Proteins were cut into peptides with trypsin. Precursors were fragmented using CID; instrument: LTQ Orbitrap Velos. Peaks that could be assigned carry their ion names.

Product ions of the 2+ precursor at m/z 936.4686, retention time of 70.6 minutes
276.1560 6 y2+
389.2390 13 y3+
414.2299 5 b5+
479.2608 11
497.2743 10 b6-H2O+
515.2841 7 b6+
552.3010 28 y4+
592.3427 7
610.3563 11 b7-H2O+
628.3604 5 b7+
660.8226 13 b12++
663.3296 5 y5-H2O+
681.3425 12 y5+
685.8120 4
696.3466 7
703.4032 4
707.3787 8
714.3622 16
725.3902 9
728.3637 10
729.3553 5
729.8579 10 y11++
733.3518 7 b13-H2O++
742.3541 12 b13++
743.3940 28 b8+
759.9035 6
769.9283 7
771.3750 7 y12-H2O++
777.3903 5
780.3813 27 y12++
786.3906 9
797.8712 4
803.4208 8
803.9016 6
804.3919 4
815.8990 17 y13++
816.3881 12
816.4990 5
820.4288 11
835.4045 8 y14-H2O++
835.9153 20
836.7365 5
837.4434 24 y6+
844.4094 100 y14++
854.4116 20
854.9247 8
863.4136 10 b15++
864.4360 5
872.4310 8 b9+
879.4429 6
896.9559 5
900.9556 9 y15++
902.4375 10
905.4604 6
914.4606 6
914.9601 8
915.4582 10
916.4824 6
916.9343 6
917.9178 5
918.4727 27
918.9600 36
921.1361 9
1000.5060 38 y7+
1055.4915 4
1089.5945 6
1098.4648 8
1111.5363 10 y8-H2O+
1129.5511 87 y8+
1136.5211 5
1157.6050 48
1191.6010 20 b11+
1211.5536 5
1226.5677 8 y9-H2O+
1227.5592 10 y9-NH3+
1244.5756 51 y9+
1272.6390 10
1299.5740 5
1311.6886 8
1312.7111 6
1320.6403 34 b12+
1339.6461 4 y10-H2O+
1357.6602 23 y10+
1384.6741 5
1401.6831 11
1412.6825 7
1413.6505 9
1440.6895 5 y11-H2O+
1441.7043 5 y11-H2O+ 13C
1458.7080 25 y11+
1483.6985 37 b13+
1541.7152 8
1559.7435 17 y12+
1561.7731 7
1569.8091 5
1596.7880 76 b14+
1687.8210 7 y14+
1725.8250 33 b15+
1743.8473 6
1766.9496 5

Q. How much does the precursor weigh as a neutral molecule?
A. The value is 1870.923 Da, the product of (m/z − 1.00728) and 2.

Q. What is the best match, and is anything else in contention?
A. {"AIGATTLDEYRQ(deam)YIEK": "confident"}

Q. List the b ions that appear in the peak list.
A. b5, b6, b7, b8, b9, b11, b12, b13, b14 and b15.